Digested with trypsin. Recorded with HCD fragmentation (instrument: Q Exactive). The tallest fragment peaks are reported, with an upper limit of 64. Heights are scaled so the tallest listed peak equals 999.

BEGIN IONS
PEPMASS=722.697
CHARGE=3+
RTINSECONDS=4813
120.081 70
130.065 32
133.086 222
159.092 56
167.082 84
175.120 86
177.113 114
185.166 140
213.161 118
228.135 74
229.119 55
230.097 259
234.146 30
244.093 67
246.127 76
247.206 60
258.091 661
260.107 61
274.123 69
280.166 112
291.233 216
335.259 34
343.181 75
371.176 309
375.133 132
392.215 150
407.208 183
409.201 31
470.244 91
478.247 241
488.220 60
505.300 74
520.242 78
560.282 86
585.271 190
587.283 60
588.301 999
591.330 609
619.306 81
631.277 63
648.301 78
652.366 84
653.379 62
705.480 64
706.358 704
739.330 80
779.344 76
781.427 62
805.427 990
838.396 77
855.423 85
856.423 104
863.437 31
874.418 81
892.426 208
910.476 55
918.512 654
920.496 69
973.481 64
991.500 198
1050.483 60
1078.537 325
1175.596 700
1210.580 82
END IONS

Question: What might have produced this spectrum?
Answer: VIMQDFTGVPC(cam)IVDLATMR
Probability: 99%

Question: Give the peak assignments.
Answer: 175.120 y1, 407.208 y3, 478.247 y4, 591.330 y5, 706.358 y6, 805.427 y7, 918.512 y8, 1078.537 y9, 1175.596 y10, 588.301 y10²⁺, 213.161 b2, 587.283 b5, 892.426 b8, 991.500 b9, 874.418 b8-H2O, 973.481 b9-H2O, 185.166 a2, 229.119 internal DL, 230.097 internal PC(cam)-CO, 244.093 internal QD, 246.127 internal C(cam)I-CO, 258.091 internal PC(cam), 260.107 internal MQ, 274.123 internal C(cam)I, 371.176 internal PC(cam)I, 375.133 internal MQD, 470.244 internal VPC(cam)I, 488.220 internal IMQD, 585.271 internal PC(cam)IVD, 120.081 F immonium

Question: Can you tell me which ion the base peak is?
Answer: m/z 588.301 represents y10²⁺, namely the last 10 residues (PCIVDLATMR), charge 2+.

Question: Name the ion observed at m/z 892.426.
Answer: The ion observed at m/z 892.426 is b8. It represents the first 8 residues (VIMQDFTG), charge 1+.

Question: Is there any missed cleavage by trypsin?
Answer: No.